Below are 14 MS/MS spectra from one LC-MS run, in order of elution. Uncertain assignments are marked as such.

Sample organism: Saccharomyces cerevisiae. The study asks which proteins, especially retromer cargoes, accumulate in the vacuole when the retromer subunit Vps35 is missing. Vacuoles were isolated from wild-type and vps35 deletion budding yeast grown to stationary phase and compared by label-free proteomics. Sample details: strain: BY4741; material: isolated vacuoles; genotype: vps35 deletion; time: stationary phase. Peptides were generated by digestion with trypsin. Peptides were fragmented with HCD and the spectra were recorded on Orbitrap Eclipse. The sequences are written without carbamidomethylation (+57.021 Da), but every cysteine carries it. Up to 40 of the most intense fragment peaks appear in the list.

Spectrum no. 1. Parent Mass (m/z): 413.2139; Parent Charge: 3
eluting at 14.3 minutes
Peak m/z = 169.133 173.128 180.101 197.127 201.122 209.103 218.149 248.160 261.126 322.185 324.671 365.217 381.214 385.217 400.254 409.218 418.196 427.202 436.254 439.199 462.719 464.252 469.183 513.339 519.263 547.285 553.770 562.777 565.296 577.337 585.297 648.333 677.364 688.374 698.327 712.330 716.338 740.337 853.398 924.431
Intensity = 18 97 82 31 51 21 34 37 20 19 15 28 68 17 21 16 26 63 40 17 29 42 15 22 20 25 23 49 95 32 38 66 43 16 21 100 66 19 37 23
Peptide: LSLAHMAEHTK - secure, 99%
Peak assignments: 248.160 y2, 385.217 y3, 585.297 y5, 716.338 y6, 853.398 y7, 427.202 y7²⁺, 924.431 y8, 462.719 y8²⁺, 519.263 y9²⁺, 562.777 y10²⁺, 201.122 b2, 698.327 y6-H2O, 418.196 y7-H2O²⁺, 553.770 y10-H2O²⁺, 173.128 a2, 322.185 internal-LAH, 409.218 internal-SLAH, 469.183 internal-HMAE

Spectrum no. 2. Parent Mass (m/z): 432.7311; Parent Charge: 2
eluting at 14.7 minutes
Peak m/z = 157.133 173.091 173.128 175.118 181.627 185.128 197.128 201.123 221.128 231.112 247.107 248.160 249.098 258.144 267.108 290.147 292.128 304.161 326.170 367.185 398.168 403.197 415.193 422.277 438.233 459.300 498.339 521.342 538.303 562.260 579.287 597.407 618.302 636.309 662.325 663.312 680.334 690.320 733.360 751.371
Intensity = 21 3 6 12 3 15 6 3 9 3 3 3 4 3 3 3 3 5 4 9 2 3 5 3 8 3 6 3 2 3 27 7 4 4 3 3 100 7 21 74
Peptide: IATFQER - secure, 99%
Peak assignments: 175.118 y1, 304.161 y2, 579.287 y4, 290.147 y4²⁺, 680.334 y5, 751.371 y6, 185.128 b2, 415.193 y3-NH3, 562.260 y4-NH3, 662.325 y5-H2O, 663.312 y5-NH3, 733.360 y6-H2O, 367.185 y6-H2O²⁺, 157.133 a2, 173.091 internal-AT

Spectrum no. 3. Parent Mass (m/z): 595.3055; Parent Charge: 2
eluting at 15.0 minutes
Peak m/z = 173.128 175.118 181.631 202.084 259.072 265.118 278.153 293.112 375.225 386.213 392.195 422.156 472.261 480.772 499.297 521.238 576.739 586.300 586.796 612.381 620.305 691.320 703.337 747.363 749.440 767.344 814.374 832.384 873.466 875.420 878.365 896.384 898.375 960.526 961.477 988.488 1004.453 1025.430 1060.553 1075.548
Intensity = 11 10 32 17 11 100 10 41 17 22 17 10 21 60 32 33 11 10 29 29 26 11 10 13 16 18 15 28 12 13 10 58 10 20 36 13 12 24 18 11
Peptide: NDPNHILPNR - secure, 99%
Peak assignments: 175.118 y1, 386.213 y3, 499.297 y4, 612.381 y5, 749.440 y6, 375.225 y6²⁺, 960.526 y8, 480.772 y8²⁺, 691.320 b6, 472.261 y8-NH3²⁺, 202.084 a2, 586.300 p-H2O²⁺, 586.796 p-NH3²⁺

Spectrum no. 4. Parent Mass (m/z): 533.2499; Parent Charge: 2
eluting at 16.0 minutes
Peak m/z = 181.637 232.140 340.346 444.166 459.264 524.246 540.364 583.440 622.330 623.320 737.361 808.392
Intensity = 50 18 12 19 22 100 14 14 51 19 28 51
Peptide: QEADYNLGR - secure, 99%
Peak assignments: 232.140 y2, 459.264 y4, 622.330 y5, 737.361 y6, 808.392 y7, 444.166 b4, 524.246 p-H2O²⁺

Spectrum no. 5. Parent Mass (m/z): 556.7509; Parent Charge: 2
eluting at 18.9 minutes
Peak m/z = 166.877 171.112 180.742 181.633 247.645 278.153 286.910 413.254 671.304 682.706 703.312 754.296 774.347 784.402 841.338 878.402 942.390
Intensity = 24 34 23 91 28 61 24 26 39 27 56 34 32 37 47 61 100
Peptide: GITSM(+15.99)DVDMK - probable, 85%
Peak assignments: 278.153 y2, 841.338 y7, 942.390 y8, 171.112 b2

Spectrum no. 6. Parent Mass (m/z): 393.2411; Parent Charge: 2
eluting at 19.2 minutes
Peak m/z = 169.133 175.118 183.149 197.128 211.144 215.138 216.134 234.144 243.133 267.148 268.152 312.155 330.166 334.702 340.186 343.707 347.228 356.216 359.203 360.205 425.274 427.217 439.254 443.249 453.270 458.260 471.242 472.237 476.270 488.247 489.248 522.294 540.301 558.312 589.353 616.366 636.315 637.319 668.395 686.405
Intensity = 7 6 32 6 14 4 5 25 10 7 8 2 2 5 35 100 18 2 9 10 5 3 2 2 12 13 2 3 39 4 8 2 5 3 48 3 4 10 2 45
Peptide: VPIEISK - secure, 99%
Peak assignments: 234.144 y2, 347.228 y3, 476.270 y4, 589.353 y5, 686.405 y6, 343.707 y6²⁺, 197.128 b2, 439.254 b4, 216.134 y2-H2O, 458.260 y4-H2O, 668.395 y6-H2O, 334.702 y6-H2O²⁺, 169.133 a2, 183.149 internal-PI-CO, 211.144 internal-PI, 215.138 internal-IE-CO, 243.133 internal-IE, 312.155 internal-EIS-H2O, 330.166 internal-EIS, 340.186 internal-PIE, 356.216 internal-IEI, 443.249 internal-IEIS, 453.270 internal-PIEI, 540.301 internal-PIEIS

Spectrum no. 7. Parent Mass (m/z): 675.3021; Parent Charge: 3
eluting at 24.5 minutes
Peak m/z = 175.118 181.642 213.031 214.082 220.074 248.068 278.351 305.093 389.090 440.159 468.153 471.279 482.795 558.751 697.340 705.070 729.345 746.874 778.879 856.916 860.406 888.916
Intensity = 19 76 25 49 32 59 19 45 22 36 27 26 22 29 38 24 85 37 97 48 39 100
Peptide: SCGYVAQADNHM(+15.99)AELSVR - probable, 90%
Peak assignments: 175.118 y1, 729.345 y13²⁺, 778.879 y14²⁺, 860.406 y15²⁺, 888.916 y16²⁺, 248.068 b2, 305.093 b3, 468.153 b4, 697.340 y13-CH4SO²⁺, 746.874 y14-CH4SO²⁺, 856.916 y16-CH4SO²⁺, 220.074 a2, 440.159 a4

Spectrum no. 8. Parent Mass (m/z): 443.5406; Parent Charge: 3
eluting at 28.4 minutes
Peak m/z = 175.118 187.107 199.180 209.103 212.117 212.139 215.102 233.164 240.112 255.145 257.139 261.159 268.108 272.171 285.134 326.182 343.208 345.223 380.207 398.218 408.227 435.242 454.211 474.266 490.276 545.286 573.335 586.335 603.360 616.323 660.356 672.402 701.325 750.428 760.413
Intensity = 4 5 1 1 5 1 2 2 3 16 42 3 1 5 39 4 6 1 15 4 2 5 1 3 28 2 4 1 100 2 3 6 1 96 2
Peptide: LAHEFNYCFK - uncertain, 60%
Peak assignments: 454.211 y3
Probable co-eluting peptide: HFLFAPR (2+), giving 175.118 y1, 272.171 y2, 285.134 b2, 343.208 y3, 398.218 b3, 490.276 y4, 545.286 b4, 603.360 y5, 616.323 b5, 750.428 y6

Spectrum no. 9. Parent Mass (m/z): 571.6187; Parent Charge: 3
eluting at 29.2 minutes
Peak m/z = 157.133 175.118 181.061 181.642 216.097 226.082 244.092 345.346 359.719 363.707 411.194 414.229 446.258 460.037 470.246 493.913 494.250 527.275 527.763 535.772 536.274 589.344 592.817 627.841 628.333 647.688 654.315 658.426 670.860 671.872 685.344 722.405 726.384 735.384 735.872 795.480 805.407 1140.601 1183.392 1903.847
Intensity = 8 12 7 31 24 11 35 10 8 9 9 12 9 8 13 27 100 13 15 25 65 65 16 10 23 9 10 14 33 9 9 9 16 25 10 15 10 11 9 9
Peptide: NEESLSEEHASLLVR - probable, 90%
Peak assignments: 175.118 y1, 658.426 y6, 795.480 y7, 1140.601 y10, 670.860 y12²⁺, 735.384 y13²⁺, 244.092 b2, 726.384 y13-H2O²⁺, 226.082 b2-H2O, 216.097 a2

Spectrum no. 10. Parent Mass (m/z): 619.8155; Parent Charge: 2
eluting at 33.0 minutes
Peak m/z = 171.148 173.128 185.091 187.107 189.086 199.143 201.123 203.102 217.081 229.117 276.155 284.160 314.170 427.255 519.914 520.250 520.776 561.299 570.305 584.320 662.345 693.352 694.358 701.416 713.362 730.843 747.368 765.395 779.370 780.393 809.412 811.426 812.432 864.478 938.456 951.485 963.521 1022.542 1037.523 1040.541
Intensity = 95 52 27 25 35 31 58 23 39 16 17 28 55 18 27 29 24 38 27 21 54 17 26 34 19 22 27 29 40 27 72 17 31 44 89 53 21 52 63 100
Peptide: SESAYAEQLLK - probable, 90%
Peak assignments: 701.416 y6, 864.478 y7, 1022.542 y9, 217.081 b2, 189.086 a2
Probable co-eluting peptide: TTVEFTGESLR (2+), giving 203.102 b2, 561.299 y5, 662.345 y6, 809.412 y7, 938.456 y8, 1037.523 y9

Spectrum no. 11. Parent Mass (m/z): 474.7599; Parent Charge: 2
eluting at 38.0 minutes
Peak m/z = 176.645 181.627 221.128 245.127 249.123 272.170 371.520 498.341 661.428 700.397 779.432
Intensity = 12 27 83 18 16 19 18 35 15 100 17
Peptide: TFSDILPR - probable, 90%
Peak assignments: 272.170 y2, 498.341 y4, 700.397 y6, 249.123 b2, 221.128 a2

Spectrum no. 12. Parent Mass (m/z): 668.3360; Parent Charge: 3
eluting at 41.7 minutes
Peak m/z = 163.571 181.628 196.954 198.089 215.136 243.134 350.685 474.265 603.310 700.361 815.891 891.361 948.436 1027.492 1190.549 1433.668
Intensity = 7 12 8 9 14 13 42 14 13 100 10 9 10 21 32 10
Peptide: IELSKPDEDYLPEGELR - probable, 90%
Peak assignments: 474.265 y4, 603.310 y5, 700.361 y6, 350.685 y6²⁺, 243.134 b2, 1027.492 b9, 1190.549 b10, 815.891 y14-NH3²⁺, 215.136 a2

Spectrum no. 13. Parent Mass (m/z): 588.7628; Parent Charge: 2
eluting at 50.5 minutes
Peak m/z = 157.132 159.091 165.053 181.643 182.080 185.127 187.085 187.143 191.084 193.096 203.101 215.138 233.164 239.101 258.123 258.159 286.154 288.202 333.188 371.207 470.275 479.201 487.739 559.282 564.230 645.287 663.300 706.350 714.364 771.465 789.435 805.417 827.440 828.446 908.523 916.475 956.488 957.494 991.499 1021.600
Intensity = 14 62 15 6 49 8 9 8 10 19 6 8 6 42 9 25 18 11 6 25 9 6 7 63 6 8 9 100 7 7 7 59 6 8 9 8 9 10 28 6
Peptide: TTYSEVWAGY - probable, 90%
Peak assignments: 182.080 y1, 239.101 y2, 203.101 b2, 564.230 b5-H2O, 663.300 b6-H2O, 159.091 Imm-W

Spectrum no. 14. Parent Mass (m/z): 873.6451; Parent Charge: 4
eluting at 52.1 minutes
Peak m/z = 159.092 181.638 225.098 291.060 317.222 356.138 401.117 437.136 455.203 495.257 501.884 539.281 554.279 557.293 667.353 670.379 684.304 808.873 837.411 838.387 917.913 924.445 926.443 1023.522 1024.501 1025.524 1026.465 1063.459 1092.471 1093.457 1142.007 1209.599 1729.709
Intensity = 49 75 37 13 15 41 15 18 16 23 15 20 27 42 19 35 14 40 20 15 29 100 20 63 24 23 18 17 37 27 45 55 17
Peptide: SHMVVLTQGDRYNDMSSM(+15.99)DVWVSNDLSNFK - probable, 85%; else SHMVVLTQGDRYNDM(+15.99)SSMDVWVSNDLSNFK - outside chance, 5%
Peak assignments (best match): 495.257 y4, 837.411 y7, 924.445 y8, 1023.522 y9, 1209.599 y10, 225.098 b2, 356.138 b3, 455.203 b4, 554.279 b5, 667.353 b6, 808.873 b14²⁺, 917.913 b16²⁺, 1092.471 b19²⁺, 1142.007 b20²⁺, 437.136 internal-SSM(+15.99)D, 159.092 Imm-W